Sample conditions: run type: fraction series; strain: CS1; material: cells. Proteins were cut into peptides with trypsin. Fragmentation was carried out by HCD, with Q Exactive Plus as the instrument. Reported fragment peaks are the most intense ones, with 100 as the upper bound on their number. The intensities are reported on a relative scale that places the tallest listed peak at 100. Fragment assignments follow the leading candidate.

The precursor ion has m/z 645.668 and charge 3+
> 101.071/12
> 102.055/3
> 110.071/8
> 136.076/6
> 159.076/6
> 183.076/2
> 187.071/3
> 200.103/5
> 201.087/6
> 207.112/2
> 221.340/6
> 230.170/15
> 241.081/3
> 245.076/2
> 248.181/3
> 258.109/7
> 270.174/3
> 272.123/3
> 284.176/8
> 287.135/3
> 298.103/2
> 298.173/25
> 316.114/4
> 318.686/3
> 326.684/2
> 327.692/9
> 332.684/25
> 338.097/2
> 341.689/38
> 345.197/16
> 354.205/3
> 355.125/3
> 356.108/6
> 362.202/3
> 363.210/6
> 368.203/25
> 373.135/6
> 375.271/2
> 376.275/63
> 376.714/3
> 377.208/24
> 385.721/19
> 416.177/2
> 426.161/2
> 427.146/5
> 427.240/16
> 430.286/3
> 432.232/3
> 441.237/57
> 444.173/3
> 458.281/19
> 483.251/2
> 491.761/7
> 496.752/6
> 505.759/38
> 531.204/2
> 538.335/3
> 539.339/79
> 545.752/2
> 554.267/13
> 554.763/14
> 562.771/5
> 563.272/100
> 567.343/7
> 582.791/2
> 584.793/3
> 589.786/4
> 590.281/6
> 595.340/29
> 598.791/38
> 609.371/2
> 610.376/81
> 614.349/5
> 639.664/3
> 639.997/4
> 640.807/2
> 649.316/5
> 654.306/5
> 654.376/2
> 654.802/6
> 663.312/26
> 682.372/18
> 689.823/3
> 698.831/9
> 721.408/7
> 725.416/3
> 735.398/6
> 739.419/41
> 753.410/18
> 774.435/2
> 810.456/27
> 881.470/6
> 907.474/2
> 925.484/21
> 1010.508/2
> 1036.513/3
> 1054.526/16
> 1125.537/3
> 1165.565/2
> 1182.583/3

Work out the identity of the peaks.
376.275 -> y1 +K(+229.16); 539.339 -> y2 +Y; 270.174 -> y2^2+; 610.376 -> y3 +A; 739.419 -> y4 +E; 810.456 -> y5 +A; 925.484 -> y6 +D; 1054.526 -> y7 +E; 1182.583 -> y8 +Q; 345.197 -> b1 +(+229.16)-D; 458.281 -> b2 +L; 595.340 -> b3 +H; 298.173 -> b3^2+; 682.372 -> b4 +S; 341.689 -> b4^2+; 753.410 -> b5 +A; 377.208 -> b5^2+; 881.470 -> b6 +Q; 441.237 -> b6^2+; 1010.508 -> b7 +E; 505.759 -> b7^2+; 1125.537 -> b8 +D; 563.272 -> b8^2+; 598.791 -> b9^2+ +A; 663.312 -> b10^2+ +E; 698.831 -> b11^2+ +A; 721.408 -> y4-H2O; 907.474 -> y6-H2O; 1036.513 -> y7-H2O; 1165.565 -> y8-NH3; 582.791 -> y8-H2O^2+; 332.684 -> b4-H2O^2+; 735.398 -> b5-H2O; 368.203 -> b5-H2O^2+; 432.232 -> b6-H2O^2+; 496.752 -> b7-H2O^2+; 554.267 -> b8-H2O^2+; 554.763 -> b8-NH3^2+; 589.786 -> b9-H2O^2+; 590.281 -> b9-NH3^2+; 654.306 -> b10-H2O^2+; 654.802 -> b10-NH3^2+; 689.823 -> b11-H2O^2+; 430.286 -> a2; 567.343 -> a3; 654.376 -> a4; 725.416 -> a5; 639.664 -> prec-H2O^3+; 639.997 -> prec-NH3^3+; 159.076 -> int SA; 183.076 -> int AE-H2O; 187.071 -> int DA; 200.103 -> int AQ; 201.087 -> int AE; 245.076 -> int ED; 258.109 -> int QE; 272.123 -> int AEA; 287.135 -> int SAQ; 298.103 -> int EDA-H2O; 316.114 -> int EDA; 355.125 -> int QED-H2O; 373.135 -> int QED; 416.177 -> int SAQE; 444.173 -> int AQED; 101.071 -> imm. Q; 102.055 -> imm. E; 110.071 -> imm. H; 136.076 -> imm. Y; 230.170 -> tag ion

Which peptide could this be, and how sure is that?
(+229.16)-DLHSAQEDAEAYK(+229.16)
P(correct): 0.99

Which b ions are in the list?
b1, b2, b3, b4, b5, b6, b7, b8, b9, b10 and b11.

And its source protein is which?
Uncharacterized protein (E8L03_18490, A0ABX6NJM2), residues 45 to 57 (not unique: other genes encoding it, 1).

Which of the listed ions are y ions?
y1, y2, y3, y4, y5, y6, y7 and y8.